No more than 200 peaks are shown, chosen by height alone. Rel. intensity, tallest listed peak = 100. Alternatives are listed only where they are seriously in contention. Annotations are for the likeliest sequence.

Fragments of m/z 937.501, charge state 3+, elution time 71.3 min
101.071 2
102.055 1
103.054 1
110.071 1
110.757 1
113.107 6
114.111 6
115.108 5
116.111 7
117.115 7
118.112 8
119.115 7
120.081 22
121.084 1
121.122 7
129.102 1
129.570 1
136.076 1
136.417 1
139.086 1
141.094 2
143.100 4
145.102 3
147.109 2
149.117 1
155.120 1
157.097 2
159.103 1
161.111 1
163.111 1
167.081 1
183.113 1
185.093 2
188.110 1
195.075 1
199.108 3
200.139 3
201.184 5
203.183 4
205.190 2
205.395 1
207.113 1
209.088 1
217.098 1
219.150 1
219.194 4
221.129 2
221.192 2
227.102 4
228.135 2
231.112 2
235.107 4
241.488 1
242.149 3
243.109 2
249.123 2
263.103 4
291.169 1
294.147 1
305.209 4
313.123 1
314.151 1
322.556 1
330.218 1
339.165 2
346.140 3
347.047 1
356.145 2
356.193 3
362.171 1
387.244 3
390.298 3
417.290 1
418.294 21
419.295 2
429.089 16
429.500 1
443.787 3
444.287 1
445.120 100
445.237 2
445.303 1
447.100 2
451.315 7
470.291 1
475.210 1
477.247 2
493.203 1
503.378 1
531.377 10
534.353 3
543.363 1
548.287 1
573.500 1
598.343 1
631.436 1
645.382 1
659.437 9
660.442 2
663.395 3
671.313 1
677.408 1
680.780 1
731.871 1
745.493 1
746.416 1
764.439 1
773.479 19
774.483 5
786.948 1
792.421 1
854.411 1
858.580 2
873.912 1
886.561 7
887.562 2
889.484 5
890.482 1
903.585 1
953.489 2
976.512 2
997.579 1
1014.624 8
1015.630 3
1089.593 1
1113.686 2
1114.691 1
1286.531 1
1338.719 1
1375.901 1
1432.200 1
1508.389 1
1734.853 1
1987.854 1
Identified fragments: 451.315: y1 +K(+304.21); 598.343: y2 +M(+15.99); 953.489: y5 +PEE; 477.247: y5^2; 418.294: b1 +(+304.21)-I; 531.377: b2 +L; 659.437: b3 +Q; 773.479: b4 +N; 886.561: b5 +I; 1014.624: b6 +Q; 1113.686: b7 +V; 534.353: y2-CH4SO; 291.169: y2-NH3^2; 663.395: y3-CH4SO; 889.484: y5-CH4SO; 976.512: y6-CH4SO; 390.298: a1; 503.378: a2; 631.436: a3; 745.493: a4; 356.145: internal PEE; 356.193: internal LQN; 362.171: internal VFD; 101.071: imm(Q); 102.055: imm(E); 305.209: whole tag; 113.107: reporter; 114.111: reporter; 115.108: reporter; 116.111: reporter; 117.115: reporter; 118.112: reporter; 119.115: reporter; 121.122: reporter; 419.295: b1+i; 660.442: b3+i; 774.483: b4+i; 887.562: b5+i; 890.482: y5-CH4SO+i; 1015.630: b6+i; 1114.691: b7+i
Likeliest peptide: (+304.21)-ILQNIQVFDFTFSPEEM(+15.99)K(+304.21)
How sure: 99%
Lower-ranked matches: none found
Chemical formula: C115[13C]14H200N28[15N]2O37S; Explained intensity: 42%; Cleavages seen: 10 of 17; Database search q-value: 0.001; Source protein: Aldo-keto reductase family 1 member A1 (Akr1a1, P51635); Protein positions: 270-287; Observed mass: 2809.481 Da; Residues the ladder does not order: F8-S13, P14-E16

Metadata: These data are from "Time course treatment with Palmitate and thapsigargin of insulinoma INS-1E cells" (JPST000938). The sample was obtained from Rattus rattus. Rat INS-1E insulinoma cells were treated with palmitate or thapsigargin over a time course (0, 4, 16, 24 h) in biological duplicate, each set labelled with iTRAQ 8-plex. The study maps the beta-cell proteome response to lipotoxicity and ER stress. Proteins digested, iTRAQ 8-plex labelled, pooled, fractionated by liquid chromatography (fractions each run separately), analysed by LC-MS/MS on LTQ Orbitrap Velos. Recorded for this sample: material: INS-1E insulinoma cells; strain: INS-1E. Peptides were generated by digestion with trypsin. How were the spectra acquired? On LTQ Orbitrap Velos, using HCD.